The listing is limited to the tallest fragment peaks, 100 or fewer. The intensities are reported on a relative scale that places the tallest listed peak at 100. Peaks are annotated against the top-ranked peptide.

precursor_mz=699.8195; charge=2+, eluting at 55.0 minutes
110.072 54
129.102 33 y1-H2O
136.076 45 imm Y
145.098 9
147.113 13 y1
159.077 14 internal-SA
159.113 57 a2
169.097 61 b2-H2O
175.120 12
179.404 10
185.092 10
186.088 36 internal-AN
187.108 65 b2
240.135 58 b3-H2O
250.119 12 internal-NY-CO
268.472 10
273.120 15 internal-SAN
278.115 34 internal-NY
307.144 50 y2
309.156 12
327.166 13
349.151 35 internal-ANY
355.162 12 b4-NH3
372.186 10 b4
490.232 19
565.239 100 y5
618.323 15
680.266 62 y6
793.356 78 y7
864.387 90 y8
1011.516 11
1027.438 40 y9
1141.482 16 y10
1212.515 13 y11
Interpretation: VSANYALDSGNC[Carbamidomethyl]K (almost certain, 99%)
Backbone bonds with an ion: 9 of 12
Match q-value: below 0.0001

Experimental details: The sample material stems from Glycine max. Experimental condition: material: leaf; setting: growth chamber, vermiculite; time: 28 days after planting. Digest: trypsin. Mass spectrometer: Q Exactive HF.